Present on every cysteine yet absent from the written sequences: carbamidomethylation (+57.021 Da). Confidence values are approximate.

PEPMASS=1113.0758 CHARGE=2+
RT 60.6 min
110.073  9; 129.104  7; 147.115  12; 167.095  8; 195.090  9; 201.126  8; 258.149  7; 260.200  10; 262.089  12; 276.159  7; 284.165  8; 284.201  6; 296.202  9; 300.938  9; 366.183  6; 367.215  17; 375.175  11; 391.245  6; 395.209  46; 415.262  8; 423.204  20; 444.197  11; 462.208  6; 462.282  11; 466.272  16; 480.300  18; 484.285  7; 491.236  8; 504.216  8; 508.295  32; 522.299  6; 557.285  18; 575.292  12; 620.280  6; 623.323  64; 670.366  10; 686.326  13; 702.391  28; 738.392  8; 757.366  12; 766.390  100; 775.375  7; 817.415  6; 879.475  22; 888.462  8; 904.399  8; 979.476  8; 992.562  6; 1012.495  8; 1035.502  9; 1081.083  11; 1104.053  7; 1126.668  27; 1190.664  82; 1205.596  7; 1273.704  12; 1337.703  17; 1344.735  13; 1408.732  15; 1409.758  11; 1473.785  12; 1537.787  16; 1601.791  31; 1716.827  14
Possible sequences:
1) ISITCIEAM(+15.99)PTLLPM(+15.99)FVEK (confidence 0.90)
Bond coverage: 13 of 18
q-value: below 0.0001
Measured neutral mass: 2224.137 Da
Fragment ions:
129.104 y1-H2O
147.115 y1
201.126 b2
258.149 y2-H2O
276.159 y2
296.202 b3-H2O
375.175 internal ITC
415.262 b4
462.208 internal SITC
491.236 internal PM(+15.99)FV
504.216 internal TCIE
522.299 y4
557.285 b5-H2O
575.292 b5
620.280 internal PM(+15.99)FVE
670.366 b6-H2O
702.391 y6-CH4SO
766.390 y6
879.475 y7
888.462 b8
992.562 y8
1035.502 b9
1081.083 p-CH4SO(2+)
1126.668 y10-CH4SO
1190.664 y10
1273.704 y11-CH4SO
1337.703 y11
1344.735 y12-CH4SO
1408.732 y12
1473.785 y13-CH4SO
1537.787 y13
Probably co-isolated: SIGHIDPGAMSSGYLFEAMLK (2+, m/z 1112.56): y2 260.200, y3 391.245, b4 395.209, y4 462.282, b5 508.295, b6 623.323, y6 738.392, b10 979.476, y15 1601.791, y16 1716.827

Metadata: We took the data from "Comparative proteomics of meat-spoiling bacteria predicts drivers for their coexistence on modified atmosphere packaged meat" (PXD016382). The sample: material: bacterial cells; medium: meat simulation medium; time: exponential growth phase. Digested with trypsin. These are HCD spectra acquired on Q Exactive HF-X.